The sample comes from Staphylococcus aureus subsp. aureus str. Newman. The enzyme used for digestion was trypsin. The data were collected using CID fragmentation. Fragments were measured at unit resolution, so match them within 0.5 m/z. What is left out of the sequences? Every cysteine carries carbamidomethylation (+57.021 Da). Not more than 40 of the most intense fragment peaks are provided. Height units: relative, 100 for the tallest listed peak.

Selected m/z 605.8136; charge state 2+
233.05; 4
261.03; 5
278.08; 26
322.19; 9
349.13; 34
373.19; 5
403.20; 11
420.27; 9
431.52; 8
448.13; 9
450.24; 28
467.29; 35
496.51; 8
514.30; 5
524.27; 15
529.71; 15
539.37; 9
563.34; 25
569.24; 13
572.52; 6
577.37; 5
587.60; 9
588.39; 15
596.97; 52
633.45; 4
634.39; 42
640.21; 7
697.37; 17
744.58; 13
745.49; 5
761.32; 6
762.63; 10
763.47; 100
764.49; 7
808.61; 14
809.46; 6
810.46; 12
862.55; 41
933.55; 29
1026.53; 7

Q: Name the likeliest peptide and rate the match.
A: YNAVEAIQHR[Label:13C(6)15N(4)] - 0.99

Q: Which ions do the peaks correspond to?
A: 261.03 = b2-NH3, 278.08 = b2, 322.19 = y2, 349.13 = b3, 373.19 = y6-H2O(2+), 420.27 = a4, 448.13 = b4, 450.24 = y3, 467.29 = y8(2+), 524.27 = y9(2+), 563.34 = y4, 577.37 = b5, 596.97 = prec-H2O(2+), 634.39 = y5, 761.32 = b7, 763.47 = y6, 764.49 = y6 M+1, 862.55 = y7, 933.55 = y8, 1026.53 = b9

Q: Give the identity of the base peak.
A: Peak at m/z 763.47, assigned y6: the last 6 residues (EAIQHR), charge 1+.

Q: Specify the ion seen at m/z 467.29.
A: That peak, m/z 467.29, is y8(2+): the last 8 residues (AVEAIQHR), charge 2+.

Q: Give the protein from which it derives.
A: D-alanine aminotransferase (dat, P63511), residues 163 to 172.

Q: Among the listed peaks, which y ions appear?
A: y2, y3, y4, y5, y6, y7, y8 and y9.